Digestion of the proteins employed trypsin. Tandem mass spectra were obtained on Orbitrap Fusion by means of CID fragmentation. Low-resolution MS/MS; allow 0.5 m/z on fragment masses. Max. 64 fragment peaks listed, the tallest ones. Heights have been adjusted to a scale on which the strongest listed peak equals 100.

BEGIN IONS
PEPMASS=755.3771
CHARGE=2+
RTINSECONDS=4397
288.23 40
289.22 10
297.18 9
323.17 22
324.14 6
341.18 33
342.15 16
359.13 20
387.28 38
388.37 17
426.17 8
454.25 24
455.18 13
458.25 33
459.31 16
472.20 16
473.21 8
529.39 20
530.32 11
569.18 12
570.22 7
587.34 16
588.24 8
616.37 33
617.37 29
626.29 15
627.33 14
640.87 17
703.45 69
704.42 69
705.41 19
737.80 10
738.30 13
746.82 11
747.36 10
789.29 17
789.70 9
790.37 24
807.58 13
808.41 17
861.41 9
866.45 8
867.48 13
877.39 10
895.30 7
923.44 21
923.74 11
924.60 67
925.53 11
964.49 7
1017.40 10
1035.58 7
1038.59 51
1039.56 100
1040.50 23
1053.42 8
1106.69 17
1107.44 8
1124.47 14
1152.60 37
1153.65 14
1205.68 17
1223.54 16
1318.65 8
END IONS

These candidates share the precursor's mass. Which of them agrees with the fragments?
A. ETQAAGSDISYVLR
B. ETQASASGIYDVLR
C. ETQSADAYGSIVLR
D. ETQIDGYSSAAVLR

The answer is D.

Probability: 99%
Fragment assignments:
288.23: y(2)
341.18: b(3)-H2O
359.13: b(3)
387.28: y(3)
454.25: b(4)-H2O
458.25: y(4)
472.20: b(4)
529.39: y(5)
569.18: b(5)-H2O
587.34: b(5)
588.24: b(5) iso1
616.37: y(6)
626.29: b(6)-H2O
703.45: y(7)
789.29: b(7)-H2O
790.37: b(7)-NH3
866.45: y(8)
877.39: b(8)-NH3
923.44: y(9)
964.49: b(9)-NH3
1035.58: b(10)-NH3
1038.59: y(10)
1318.65: b(13)-NH3